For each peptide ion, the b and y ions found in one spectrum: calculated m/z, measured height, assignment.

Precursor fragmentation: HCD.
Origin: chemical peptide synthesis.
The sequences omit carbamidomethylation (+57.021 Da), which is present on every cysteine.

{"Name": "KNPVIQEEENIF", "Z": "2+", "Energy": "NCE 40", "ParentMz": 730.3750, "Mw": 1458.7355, "peakList": [[166.086, 1000, "y1"], [439.266, 950, "b4"], [552.350, 875, "b5"], [243.145, 850, "b2"], [680.409, 425, "b6"], [809.452, 350, "b7"], [1067.537, 300, "b9"], [938.494, 250, "b8"], [279.170, 225, "y2"], [1181.580, 175, "b10"], [340.198, 125, "b3"], [340.708, 75, "b6++"]]}

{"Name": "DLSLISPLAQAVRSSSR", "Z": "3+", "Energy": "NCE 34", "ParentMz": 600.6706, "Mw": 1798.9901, "peakList": [[629.847, 1000, "y12++"], [686.389, 770, "y13++"], [786.447, 480, "y15++"], [586.331, 370, "y11++"], [742.931, 210, "y14++"], [229.118, 180, "b2"], [316.150, 160, "b3"], [429.234, 50, "b4"], [175.119, 30, "y1"], [436.215, 20, "y4"], [481.262, 20, "y9++"], [537.804, 20, "y10++"]]}

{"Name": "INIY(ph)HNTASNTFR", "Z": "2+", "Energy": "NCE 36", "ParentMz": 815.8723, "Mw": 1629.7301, "peakList": [[228.134, 1000, "b2"], [910.438, 1000, "y8"], [1047.497, 800, "y9"], [796.395, 620, "y7"], [695.347, 370, "y6"], [175.119, 300, "y1"], [524.252, 290, "y9++"], [624.310, 270, "y5"], [1290.526, 260, "y10"], [645.767, 250, "y10++"], [341.218, 180, "b3"], [702.309, 160, "y11++"], [759.330, 150, "y12++"], [584.248, 130, "b4"], [322.187, 100, "y2"], [423.235, 60, "y3"], [537.278, 50, "y4"], [721.307, 50, "b5"], [1403.610, 50, "y11"]]}

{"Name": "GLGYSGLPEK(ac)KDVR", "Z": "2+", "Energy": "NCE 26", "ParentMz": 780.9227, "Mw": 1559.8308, "peakList": [[913.510, 1000, "y7"], [274.187, 530, "y2"], [1287.658, 390, "b12"], [695.870, 340, "y12++"], [1170.648, 230, "y10"], [1083.616, 220, "y9"], [585.828, 140, "y10++"], [667.359, 120, "y11++"], [457.259, 100, "y7++"], [648.335, 70, "b7"], [228.134, 60, "b3"], [1026.594, 60, "y8"], [175.119, 50, "y1"], [478.230, 50, "b5"], [542.311, 30, "y9++"], [752.412, 30, "y13++"], [1390.733, 30, "y12"], [171.113, 20, "b2"], [535.251, 20, "b6"], [1386.726, 20, "b13"]]}

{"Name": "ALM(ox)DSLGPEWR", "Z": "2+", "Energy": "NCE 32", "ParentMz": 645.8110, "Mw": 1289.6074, "peakList": [[644.315, 1000, "y5"], [959.458, 480, "y8"], [757.399, 350, "y6"], [844.431, 340, "y7"], [587.294, 310, "y4"], [361.198, 260, "y2"], [185.128, 180, "b2"], [1106.494, 140, "y9"], [175.119, 110, "y1"], [332.164, 90, "b3"], [534.223, 70, "b5"], [447.191, 50, "b4"], [553.750, 50, "y9++"], [490.241, 20, "y3"], [610.292, 20, "y10++"], [647.307, 10, "b6"], [704.328, 10, "b7"]]}

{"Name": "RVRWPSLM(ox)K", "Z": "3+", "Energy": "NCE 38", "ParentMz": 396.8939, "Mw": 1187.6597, "peakList": [[391.725, 1000, "b6++"], [147.113, 270, "y1"], [448.267, 270, "b7++"], [206.643, 240, "b3++"], [299.682, 180, "b4++"], [412.278, 110, "b3"], [348.209, 80, "b5++"], [294.148, 70, "y2"], [695.410, 60, "b5"], [782.442, 60, "b6"], [256.177, 40, "b2"], [494.264, 30, "y4"], [598.357, 30, "b4"], [895.526, 30, "b7"]]}

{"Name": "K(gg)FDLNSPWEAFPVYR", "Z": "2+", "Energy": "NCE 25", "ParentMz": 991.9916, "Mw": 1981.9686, "peakList": [[1164.584, 1000, "y9"], [534.303, 970, "y4"], [1251.616, 570, "y10"], [819.400, 510, "b6"], [1449.680, 490, "b11"], [1365.659, 370, "y11"], [681.372, 360, "y5"], [732.367, 310, "b5"], [752.409, 300, "y6"], [618.325, 290, "b4"], [1593.770, 240, "y13"], [505.241, 230, "b3"], [390.214, 210, "b2"], [1478.743, 190, "y12"], [1302.611, 150, "b10"], [881.452, 140, "y7"], [338.182, 130, "y2"], [175.119, 100, "y1"], [1102.532, 100, "b8"], [1231.574, 90, "b9"], [1067.531, 80, "y8"], [1740.838, 80, "y14"], [437.251, 40, "y3"], [1645.801, 40, "b13"]]}

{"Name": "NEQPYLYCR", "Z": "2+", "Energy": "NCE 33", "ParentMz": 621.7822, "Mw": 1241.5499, "peakList": [[871.413, 1000, "y6"], [244.093, 200, "b2"], [372.151, 180, "b3"], [498.213, 160, "y3"], [611.297, 110, "y4"], [774.360, 110, "y5"], [999.472, 90, "y7"], [175.119, 80, "y1"], [335.150, 80, "y2"], [436.210, 50, "y6++"]]}

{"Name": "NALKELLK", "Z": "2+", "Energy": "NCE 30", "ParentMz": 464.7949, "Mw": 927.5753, "peakList": [[743.503, 1000, "y6"], [147.113, 770, "y1"], [630.419, 770, "y5"], [186.087, 650, "b2"], [407.773, 600, "y7++"], [502.324, 390, "y4"], [299.171, 310, "b3"], [669.393, 310, "b6"], [814.540, 210, "y7"], [260.197, 200, "y2"], [372.255, 180, "y6++"], [556.309, 170, "b5"], [373.281, 160, "y3"], [782.477, 130, "b7"], [427.266, 40, "b4"], [315.713, 30, "y5++"]]}

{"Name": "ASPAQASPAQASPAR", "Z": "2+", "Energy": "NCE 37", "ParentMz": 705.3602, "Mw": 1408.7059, "peakList": [[797.426, 1000, "y8"], [884.458, 720, "y9"], [955.496, 710, "y10"], [1083.554, 330, "y11"], [1154.591, 210, "y12"], [455.225, 140, "b5"], [430.241, 110, "y4"], [501.278, 110, "y5"], [343.209, 100, "y3"], [256.129, 80, "b3"], [399.217, 70, "y8++"], [629.337, 70, "y6"], [700.374, 70, "y7"], [175.119, 60, "y1"], [327.166, 60, "b4"], [626.326, 40, "y13++"], [1251.644, 40, "y13"], [526.262, 30, "b6"], [159.076, 20, "b2"], [442.733, 20, "y9++"], [542.281, 20, "y11++"], [613.294, 10, "b7"]]}

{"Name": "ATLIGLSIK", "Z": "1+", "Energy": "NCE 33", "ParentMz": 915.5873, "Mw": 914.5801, "peakList": [[517.334, 1000, "y5"], [347.229, 720, "y3"], [456.282, 480, "b5"], [630.419, 420, "y6"], [286.176, 290, "b3"], [460.313, 270, "y4"], [399.260, 220, "b4"], [147.113, 190, "y1"], [743.503, 190, "y7"], [569.366, 180, "b6"], [656.398, 170, "b7"], [260.197, 140, "y2"], [173.092, 80, "b2"], [844.550, 50, "y8"], [769.482, 20, "b8"]]}

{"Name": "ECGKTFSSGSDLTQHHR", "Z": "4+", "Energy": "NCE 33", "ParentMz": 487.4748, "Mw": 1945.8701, "peakList": [[175.119, 1000, "y1"], [525.757, 896, "y9++"], [678.343, 872, "y5"], [569.273, 860, "y10++"], [449.237, 779, "y3"], [577.295, 768, "y4"], [312.178, 756, "y2"], [612.789, 640, "y11++"], [497.247, 535, "y8++"], [396.217, 488, "y6++"], [453.731, 430, "y7++"], [686.324, 349, "y12++"], [339.675, 291, "y5++"], [791.427, 267, "y6"], [736.847, 221, "y13++"], [906.454, 198, "y7"], [225.122, 116, "y3++"], [534.266, 116, "y14+++"], [290.081, 93, "b2"], [1137.540, 81, "y10"]]}

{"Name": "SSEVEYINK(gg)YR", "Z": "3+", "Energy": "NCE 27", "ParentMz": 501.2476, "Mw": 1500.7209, "peakList": [[694.363, 1000, "y4"], [338.182, 310, "y2"], [807.447, 280, "y5"], [970.510, 280, "y6"], [580.320, 230, "y3"], [175.071, 210, "b2"], [599.814, 170, "y8++"], [175.119, 140, "y1"], [485.759, 140, "y6++"], [404.227, 130, "y5++"], [1099.553, 130, "y7"], [550.280, 120, "y7++"], [304.114, 110, "b3"], [532.225, 110, "b5"], [347.685, 100, "y4++"], [664.336, 70, "y9++"], [403.182, 60, "b4"], [707.852, 40, "y10++"], [290.664, 30, "y3++"]]}